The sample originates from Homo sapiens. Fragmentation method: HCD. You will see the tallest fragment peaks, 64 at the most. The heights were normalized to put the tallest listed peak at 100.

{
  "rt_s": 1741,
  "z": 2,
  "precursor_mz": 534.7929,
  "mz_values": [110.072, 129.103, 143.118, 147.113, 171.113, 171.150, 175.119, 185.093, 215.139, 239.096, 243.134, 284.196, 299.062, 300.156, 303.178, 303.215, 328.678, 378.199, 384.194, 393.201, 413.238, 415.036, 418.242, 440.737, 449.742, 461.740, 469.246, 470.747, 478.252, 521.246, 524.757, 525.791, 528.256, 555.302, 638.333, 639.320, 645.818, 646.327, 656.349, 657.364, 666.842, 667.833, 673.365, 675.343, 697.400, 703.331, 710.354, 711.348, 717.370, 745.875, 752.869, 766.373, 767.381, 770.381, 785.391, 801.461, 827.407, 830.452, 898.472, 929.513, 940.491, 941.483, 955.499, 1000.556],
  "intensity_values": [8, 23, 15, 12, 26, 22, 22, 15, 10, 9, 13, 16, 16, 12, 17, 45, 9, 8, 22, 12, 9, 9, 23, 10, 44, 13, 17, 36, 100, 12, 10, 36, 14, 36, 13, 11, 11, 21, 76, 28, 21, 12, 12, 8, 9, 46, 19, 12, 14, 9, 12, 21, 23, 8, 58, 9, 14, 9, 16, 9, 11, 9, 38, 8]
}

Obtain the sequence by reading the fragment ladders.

The precursor appears at m/z 534.7929 with charge 2+; its neutral mass is 1067.571 Da.

Stepping through the y ions from the C-terminus, beginning from water plus a proton (19.018):
y1 147.113: +128.095 = K
y2 303.215: +156.102 = R
y3 418.242: +115.027 = D
y4 555.302: +137.060 = H
y5 656.349: +101.047 = T
y6 785.391: +129.042 = E
y7 898.472: +113.081 = L/I
y8 955.499: +57.027 = G
The whole peptide (MH+) lies 113.08 above the last y ion, matching L/I

The b series is read from the N-terminus and starts from a proton (1.007):
b2 171.113: +170.106 = tentatively A + V, or G + L/I, order unknown
b3 284.196: +113.083 = L/I
b4 413.238: +129.042 = E
b? 766.373: +353.135 = a gap, left open
End of the b ladder to MH+ - H2O: 284.19 = tentatively K + R, order unknown

matched_peptide = LGLETHDRK; calculated_mass = 1067.572 Da. These steps cannot tell L from I.

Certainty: very high, 99%
Annotated peaks:
110.07  imm H
129.10  y1-H2O
143.12  a2
147.11  y1
171.11  b2
215.14  int LE-CO
243.13  int LE
284.20  b3
300.16  int GLE
303.22  y2
328.68  y5 2+
384.19  y6-H2O 2+
393.20  y6 2+
413.24  b4
418.24  y3
440.74  y7-H2O 2+
449.74  y7 2+
461.74  b8 2+
469.25  y8-H2O 2+
478.25  y8 2+
525.79  parent-H2O 2+
555.30  y4
638.33  y5-H2O
639.32  y5-NH3
656.35  y5
766.37  b7
767.38  y6-H2O
785.39  y6
898.47  y7
955.50  y8